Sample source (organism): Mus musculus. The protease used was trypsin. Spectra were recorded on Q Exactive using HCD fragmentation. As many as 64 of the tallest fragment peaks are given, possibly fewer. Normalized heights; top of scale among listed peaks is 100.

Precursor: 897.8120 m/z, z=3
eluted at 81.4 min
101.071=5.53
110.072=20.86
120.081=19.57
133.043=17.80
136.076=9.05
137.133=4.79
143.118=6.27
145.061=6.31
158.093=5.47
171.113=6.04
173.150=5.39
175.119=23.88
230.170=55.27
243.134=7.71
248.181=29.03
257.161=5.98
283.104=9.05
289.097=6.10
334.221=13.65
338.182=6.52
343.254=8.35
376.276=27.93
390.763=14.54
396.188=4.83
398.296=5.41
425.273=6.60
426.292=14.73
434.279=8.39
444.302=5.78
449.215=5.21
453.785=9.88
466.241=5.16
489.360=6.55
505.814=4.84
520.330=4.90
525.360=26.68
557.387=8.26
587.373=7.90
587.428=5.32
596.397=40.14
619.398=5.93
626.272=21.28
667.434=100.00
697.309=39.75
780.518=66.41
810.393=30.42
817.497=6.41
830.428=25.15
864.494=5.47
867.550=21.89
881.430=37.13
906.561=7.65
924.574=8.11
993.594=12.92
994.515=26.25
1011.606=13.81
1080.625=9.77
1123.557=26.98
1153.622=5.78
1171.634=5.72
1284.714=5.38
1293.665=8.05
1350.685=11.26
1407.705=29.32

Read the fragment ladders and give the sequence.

Converting the precursor at m/z 897.8120 (3+) to neutral mass gives 2690.414 Da.

y fragments, read from the C-terminus, starting with one water and one proton (19.018):
y1 175.119: +156.101 = R
y2 338.182: +163.063 = Y
y3 466.241: +128.059 = Q
y4 626.272: +160.031 = C(+57.02)
y5 697.309: +71.037 = A
y6 810.393: +113.084 = L/I
y7 881.430: +71.037 = A
y8 994.515: +113.085 = L/I
y9 1123.557: +129.042 = E
y11 1293.665: +170.108 = perhaps A + V, or G + L/I (order unknown)
y12 1350.685: +57.020 = G
y13 1407.705: +57.020 = G
Last y ion to MH+: 1283.72 = an unresolved gap

Stepping through the b ions from the N-terminus, beginning from a proton (1.007):
b2 426.292: +425.285 = perhaps P + V, after taking off the terminal +229.16 (order unknown)
b3 525.360: +99.068 = V
b4 596.397: +71.037 = A
b5 667.434: +71.037 = A
b6 780.518: +113.084 = L/I
b7 867.550: +87.032 = S
b8 924.574: +57.024 = G
b9 1011.606: +87.032 = S
b10 1171.634: +160.028 = C(+57.02)
b11 1284.714: +113.080 = L/I

Reading, N- to C-terminus: {425.285}VAALSGSC(+57.02)LGG{170.108}ELALAC(+57.02)QYR (unresolved stretches are given as masses). L = Leu or Ile.

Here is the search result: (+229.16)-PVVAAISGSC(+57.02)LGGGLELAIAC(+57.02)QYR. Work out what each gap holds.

425.285: (+229.16)-PV, 425.284 by calculation
170.108: GL, 170.106 by calculation
Total: 2690.409 Da calculated, 2690.414 Da from the precursor.

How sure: 99%
Labelled peaks:
101.071,immonium Q
133.043,immonium C(cam)
136.076,immonium Y
143.118,int(VA-CO)
145.061,int(SG)
158.093,y1-NH3
171.113,int(VA)
175.119,y1
230.170,intact tag
243.134,int(LE)
289.097,int(C(+57.02)Q)
338.182,y2
398.296,a2
426.292,b2
449.215,y3-NH3
466.241,y3
525.360,b3
596.397,b4
626.272,y4
667.434,b5
697.309,y5
780.518,b6
810.393,y6
867.550,b7
881.430,y7
906.561,b8-H2O
924.574,b8
993.594,b9-H2O
994.515,y8
1011.606,b9
1123.557,y9
1153.622,b10-H2O
1171.634,b10
1284.714,b11
1293.665,y11
1350.685,y12
1407.705,y13